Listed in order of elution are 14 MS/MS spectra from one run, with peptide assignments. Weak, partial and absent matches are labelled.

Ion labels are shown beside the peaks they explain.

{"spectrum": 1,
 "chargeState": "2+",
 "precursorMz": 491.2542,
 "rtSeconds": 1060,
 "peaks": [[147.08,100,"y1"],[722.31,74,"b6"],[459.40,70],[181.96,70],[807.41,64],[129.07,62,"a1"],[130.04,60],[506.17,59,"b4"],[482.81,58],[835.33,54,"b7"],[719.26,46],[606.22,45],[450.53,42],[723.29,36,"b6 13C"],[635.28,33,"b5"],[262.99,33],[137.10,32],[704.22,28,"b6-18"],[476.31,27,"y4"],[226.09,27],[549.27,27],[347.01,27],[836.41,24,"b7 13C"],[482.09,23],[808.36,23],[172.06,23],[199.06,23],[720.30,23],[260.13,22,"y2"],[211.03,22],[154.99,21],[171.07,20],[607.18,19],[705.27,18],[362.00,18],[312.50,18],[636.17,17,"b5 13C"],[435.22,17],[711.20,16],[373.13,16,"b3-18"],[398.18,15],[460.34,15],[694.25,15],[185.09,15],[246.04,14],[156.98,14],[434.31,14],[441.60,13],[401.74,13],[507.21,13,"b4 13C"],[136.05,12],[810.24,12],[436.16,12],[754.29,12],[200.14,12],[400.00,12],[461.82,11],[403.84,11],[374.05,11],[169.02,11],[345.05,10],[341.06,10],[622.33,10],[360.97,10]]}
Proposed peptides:
1. RFSDESLK [leaning, 75%]

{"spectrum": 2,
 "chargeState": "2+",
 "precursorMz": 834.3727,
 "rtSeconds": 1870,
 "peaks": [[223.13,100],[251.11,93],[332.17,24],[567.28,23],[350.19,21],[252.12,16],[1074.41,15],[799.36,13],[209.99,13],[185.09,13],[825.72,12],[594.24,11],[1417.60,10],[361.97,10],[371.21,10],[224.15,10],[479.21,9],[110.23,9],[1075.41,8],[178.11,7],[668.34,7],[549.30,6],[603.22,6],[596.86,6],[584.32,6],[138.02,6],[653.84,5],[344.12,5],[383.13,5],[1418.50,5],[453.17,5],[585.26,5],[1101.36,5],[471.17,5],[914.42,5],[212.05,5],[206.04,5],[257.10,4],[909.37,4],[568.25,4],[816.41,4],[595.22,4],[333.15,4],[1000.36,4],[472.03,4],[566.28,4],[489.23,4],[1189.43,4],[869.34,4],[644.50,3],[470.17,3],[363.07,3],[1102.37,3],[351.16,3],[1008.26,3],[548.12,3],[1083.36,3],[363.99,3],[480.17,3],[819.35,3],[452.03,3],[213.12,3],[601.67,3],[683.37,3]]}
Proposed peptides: unknown

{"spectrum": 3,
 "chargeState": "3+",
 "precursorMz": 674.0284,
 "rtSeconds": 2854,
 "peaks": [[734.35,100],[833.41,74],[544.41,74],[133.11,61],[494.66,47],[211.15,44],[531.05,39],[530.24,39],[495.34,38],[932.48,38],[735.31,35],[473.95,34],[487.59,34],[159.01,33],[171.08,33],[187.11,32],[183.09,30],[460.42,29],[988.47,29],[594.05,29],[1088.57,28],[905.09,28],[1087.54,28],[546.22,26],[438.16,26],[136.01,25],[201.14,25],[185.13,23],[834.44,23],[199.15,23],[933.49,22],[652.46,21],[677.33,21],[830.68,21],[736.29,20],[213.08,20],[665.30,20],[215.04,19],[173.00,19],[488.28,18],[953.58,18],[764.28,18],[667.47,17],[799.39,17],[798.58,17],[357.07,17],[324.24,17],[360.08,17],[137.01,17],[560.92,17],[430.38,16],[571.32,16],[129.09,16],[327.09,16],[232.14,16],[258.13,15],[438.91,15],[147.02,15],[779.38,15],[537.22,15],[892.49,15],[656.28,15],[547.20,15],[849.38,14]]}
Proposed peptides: none found

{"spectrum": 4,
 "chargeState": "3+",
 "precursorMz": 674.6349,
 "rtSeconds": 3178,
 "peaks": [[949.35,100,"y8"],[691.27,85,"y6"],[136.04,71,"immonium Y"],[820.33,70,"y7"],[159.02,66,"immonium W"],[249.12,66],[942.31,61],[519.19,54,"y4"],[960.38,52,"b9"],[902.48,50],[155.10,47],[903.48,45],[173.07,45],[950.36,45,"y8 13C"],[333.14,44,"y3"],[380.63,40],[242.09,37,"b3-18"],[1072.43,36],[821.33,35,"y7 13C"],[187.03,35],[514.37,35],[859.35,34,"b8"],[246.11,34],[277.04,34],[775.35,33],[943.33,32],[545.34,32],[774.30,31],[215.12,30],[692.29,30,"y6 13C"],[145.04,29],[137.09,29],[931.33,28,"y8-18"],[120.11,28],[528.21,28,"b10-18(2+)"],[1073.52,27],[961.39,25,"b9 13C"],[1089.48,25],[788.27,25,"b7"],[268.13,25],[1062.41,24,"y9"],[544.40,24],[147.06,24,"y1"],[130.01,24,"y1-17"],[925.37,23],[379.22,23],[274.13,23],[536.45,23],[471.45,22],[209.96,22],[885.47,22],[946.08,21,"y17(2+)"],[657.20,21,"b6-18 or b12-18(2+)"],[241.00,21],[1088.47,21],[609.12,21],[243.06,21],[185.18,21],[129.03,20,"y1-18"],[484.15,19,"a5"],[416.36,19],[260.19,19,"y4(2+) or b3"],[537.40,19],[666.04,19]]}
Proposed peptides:
1. MGADHYIATLEEGDWGEK [confident, 99%]
Intensity explained: 46%
Bonds covered: 10 of 17

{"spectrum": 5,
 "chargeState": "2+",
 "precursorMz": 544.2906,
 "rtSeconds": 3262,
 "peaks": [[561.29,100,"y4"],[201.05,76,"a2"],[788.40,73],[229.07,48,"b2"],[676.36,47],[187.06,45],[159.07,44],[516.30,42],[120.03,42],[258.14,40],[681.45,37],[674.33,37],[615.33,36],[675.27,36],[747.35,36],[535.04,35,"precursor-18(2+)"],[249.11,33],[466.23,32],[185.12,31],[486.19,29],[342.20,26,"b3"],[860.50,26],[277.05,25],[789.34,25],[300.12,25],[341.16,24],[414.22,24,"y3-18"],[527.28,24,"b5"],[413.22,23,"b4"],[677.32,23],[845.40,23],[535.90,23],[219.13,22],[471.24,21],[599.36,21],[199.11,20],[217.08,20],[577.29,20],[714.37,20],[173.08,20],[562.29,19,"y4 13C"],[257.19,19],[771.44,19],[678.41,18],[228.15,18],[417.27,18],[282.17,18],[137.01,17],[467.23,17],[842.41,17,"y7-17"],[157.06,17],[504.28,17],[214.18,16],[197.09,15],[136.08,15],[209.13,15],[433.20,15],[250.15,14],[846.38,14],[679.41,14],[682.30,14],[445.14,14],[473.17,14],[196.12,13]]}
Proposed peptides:
1. DLLANEREK [tentative, 45%]
2. LNAITLDGDR [doubtful, 5%]

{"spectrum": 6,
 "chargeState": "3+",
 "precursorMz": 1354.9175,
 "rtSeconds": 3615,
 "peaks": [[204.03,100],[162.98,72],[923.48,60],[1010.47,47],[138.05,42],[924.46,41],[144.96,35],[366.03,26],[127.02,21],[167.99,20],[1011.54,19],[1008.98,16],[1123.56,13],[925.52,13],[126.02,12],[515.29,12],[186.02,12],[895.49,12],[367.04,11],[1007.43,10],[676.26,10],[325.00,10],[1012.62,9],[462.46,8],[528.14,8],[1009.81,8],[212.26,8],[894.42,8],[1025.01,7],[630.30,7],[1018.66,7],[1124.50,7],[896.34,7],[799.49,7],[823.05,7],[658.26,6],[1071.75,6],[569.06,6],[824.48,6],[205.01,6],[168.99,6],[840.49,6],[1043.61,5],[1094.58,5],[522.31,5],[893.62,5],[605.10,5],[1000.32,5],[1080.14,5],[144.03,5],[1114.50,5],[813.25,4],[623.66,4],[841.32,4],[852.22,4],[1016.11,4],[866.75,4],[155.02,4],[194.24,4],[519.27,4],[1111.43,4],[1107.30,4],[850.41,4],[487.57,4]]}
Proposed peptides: no confident match

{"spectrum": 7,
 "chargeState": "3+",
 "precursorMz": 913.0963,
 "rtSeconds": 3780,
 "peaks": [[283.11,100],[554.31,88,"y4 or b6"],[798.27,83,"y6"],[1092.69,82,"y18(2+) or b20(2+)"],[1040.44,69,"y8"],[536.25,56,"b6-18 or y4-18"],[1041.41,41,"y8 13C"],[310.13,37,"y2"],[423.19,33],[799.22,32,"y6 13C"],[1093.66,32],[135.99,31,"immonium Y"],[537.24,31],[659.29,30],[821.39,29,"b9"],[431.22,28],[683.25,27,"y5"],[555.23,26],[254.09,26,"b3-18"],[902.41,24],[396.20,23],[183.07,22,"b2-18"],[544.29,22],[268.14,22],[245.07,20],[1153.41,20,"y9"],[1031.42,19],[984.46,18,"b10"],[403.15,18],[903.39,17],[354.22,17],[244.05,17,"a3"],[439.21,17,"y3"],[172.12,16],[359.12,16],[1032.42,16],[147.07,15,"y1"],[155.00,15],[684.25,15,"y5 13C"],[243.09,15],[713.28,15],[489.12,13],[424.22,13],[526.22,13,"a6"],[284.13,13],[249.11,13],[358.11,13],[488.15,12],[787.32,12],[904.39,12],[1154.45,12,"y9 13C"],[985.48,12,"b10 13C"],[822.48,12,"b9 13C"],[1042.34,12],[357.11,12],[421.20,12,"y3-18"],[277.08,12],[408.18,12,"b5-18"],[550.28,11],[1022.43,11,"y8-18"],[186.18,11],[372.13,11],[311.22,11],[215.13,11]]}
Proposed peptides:
1. LSAPGQPGLYIDQDELEIDEDEYK [fairly confident, 90%]
Intensity explained: 52%
Bonds covered: 9 of 23

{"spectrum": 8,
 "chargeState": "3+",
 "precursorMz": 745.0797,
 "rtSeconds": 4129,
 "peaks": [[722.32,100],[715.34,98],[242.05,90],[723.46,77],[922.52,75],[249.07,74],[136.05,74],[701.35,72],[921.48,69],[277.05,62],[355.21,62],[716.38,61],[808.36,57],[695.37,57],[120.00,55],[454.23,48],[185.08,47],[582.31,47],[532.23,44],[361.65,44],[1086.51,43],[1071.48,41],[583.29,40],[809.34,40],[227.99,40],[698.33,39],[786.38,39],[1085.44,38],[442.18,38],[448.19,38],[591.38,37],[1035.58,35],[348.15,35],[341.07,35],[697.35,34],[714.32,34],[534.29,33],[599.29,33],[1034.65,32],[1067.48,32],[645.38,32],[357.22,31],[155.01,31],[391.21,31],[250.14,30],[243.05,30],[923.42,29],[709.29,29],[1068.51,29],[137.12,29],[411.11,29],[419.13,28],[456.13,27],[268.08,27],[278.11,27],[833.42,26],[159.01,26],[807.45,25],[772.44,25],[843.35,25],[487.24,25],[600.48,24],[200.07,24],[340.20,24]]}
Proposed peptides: none found

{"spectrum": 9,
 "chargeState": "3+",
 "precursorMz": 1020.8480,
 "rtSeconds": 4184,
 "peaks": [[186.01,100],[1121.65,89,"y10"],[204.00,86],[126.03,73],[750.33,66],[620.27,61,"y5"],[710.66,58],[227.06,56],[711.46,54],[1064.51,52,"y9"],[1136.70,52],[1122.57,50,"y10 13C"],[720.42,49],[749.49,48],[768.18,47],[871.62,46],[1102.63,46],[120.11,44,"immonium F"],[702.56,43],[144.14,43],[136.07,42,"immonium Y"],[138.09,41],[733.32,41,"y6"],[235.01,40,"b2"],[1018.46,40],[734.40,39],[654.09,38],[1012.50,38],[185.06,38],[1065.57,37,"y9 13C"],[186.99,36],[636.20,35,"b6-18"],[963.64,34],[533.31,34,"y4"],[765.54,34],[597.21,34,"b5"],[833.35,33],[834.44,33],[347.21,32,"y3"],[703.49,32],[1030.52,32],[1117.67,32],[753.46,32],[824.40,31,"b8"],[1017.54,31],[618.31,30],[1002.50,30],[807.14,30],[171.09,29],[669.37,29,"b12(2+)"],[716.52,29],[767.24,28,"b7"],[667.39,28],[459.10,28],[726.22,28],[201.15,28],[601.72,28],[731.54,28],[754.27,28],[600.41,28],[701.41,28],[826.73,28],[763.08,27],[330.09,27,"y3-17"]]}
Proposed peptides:
1. AYFNTGIGQQEQTIVTSTGPYAISWSLK [fairly confident, 90%]
Intensity explained: 27%
Bonds covered: 11 of 27

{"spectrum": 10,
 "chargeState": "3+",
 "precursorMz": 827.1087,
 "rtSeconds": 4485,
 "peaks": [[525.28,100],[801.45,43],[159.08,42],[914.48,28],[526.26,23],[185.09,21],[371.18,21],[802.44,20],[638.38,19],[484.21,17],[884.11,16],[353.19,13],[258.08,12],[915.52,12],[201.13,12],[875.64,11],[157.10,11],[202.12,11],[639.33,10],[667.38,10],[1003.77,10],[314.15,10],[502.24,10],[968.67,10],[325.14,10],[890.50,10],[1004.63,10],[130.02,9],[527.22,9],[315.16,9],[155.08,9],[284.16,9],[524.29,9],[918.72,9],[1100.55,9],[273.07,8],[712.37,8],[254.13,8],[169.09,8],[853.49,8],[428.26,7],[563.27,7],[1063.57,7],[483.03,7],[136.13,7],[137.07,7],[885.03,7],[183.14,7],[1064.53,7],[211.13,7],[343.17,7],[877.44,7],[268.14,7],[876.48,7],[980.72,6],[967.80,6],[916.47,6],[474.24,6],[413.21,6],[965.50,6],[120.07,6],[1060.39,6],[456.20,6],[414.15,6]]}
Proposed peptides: not identified

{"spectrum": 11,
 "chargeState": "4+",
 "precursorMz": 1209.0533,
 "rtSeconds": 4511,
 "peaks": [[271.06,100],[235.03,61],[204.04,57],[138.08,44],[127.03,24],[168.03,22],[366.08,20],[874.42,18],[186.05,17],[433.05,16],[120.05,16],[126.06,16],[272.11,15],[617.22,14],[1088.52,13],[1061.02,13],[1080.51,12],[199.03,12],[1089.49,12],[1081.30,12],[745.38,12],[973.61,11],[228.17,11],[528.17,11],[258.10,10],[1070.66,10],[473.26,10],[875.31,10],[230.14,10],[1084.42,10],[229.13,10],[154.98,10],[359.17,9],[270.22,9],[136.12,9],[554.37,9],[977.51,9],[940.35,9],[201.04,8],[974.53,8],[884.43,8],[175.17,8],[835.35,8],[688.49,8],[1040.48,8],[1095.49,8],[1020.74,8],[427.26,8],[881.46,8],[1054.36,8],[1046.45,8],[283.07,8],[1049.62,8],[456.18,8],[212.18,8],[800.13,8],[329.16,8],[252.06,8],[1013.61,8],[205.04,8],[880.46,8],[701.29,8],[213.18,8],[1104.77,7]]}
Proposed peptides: unknown

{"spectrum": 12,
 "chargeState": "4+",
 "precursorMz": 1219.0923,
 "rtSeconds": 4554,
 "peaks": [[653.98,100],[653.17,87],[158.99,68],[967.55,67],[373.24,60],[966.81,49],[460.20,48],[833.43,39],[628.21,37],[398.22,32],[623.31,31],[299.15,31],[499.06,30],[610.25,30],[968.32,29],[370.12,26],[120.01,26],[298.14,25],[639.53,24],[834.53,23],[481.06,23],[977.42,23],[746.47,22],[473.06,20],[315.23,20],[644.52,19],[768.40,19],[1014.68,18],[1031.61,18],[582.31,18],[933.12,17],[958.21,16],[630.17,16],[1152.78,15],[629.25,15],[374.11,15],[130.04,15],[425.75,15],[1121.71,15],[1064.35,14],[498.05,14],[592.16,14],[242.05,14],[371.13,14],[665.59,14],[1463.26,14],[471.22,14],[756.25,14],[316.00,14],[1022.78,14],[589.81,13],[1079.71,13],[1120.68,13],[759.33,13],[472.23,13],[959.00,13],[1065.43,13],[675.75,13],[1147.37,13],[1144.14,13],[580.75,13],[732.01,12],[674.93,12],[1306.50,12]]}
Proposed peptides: not identified

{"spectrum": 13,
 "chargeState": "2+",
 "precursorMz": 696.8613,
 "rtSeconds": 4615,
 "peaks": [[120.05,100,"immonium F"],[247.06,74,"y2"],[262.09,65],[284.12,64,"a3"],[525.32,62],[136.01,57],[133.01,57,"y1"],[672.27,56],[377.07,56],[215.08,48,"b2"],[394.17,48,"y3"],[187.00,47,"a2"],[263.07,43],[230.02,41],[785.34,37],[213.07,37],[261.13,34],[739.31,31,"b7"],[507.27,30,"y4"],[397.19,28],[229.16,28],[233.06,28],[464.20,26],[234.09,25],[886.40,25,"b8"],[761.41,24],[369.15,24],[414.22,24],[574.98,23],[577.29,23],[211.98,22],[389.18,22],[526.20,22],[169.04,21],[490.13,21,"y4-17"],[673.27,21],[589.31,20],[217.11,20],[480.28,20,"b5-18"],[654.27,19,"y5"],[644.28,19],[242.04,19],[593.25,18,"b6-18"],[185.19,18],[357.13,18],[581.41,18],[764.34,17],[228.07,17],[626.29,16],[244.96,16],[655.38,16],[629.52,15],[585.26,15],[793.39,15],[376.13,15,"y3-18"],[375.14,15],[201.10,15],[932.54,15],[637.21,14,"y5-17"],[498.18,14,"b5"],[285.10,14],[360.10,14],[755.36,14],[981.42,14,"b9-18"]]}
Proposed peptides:
1. LTPADLQFLFNN [confident, 99%]
Intensity explained: 36%
Bonds covered: 7 of 11

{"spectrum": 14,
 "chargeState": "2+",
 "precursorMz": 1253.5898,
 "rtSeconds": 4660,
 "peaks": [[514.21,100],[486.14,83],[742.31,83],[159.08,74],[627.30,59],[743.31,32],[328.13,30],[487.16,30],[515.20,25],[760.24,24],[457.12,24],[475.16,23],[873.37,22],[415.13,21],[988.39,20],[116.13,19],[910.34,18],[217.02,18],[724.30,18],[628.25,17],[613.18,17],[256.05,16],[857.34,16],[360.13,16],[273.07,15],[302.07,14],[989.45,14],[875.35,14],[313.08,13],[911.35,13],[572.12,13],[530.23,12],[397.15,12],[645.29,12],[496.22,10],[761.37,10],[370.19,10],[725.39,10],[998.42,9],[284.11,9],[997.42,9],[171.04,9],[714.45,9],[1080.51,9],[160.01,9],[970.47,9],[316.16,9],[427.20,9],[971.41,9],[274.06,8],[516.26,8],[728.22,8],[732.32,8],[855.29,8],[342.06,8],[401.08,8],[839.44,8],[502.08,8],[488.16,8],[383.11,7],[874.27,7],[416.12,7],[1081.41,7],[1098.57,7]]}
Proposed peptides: not identified

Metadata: The sample derives from Saccharomyces cerevisiae. Chromatin pellets in 8 M urea, reduced/alkylated, Benzonase plus LysC then trypsin digestion, C18 desalting; 50 cm C18 nano-LC (nLC1000) on Orbitrap Fusion, HCD/EThcD fragmentation, ion-trap MS/MS, SILAC quantification. The sample: material: chromatin fraction. Enzyme used for proteolysis: trypsin. The mass spectrometer used was Orbitrap Fusion, with HCD as the fragmentation method. Expect fragment mass errors of up to 0.5 m/z.